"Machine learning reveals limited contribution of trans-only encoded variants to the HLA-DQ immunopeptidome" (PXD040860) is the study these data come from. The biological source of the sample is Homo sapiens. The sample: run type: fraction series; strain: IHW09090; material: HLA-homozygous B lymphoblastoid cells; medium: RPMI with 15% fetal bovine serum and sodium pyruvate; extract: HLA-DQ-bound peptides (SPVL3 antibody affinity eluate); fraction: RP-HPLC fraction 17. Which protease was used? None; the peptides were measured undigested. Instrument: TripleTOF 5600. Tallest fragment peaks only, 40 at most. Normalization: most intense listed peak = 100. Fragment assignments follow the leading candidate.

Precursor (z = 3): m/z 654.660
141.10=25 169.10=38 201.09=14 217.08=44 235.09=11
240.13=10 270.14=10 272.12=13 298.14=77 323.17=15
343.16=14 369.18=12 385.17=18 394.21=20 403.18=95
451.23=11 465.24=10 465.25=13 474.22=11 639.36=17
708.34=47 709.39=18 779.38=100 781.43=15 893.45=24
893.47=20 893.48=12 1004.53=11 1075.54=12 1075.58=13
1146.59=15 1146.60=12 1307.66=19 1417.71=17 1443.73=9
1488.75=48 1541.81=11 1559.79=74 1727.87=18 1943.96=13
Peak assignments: 235.09 (y2 +ES) | 403.18 (y4 +PA) | 474.22 (y5 +A) | 169.10 (b2 +AP) | 323.17 (b4 +GP) | 394.21 (b5 +A) | 465.25 (b6 +A) | 708.34 (b9 +GGE) | 779.38 (b10 +A) | 1004.53 (b12 +PK) | 1075.54 (b13 +A) | 1146.59 (b14 +A) | 1417.71 (b17 +EAA) | 1488.75 (b18 +A) | 1559.79 (b19 +A) | 1727.87 (b21 +PA) | 217.08 (y2-H2O) | 385.17 (y4-H2O) | 141.10 (a2) | 201.09 (internal EA) | 240.13 (internal PAA) | 272.12 (internal AAE) | 298.14 (internal EAP) | 343.16 (internal AAEA) | 369.18 (internal APAE)
Best candidate: APGPAAGGEAPKAAEAAAAPAES
Estimated confidence: 99%
Other candidates: none close
Calculated monoisotopic mass: 1960.9490 Da | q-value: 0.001 | Protein: Brain acid soluble protein 1 (BASP1, P80723) | Species: Homo sapiens | Residues whose order the peaks leave open: A1-P2, G3-P4, G7-E9, P11-K12, E15-A17, P20-A21, E22-S23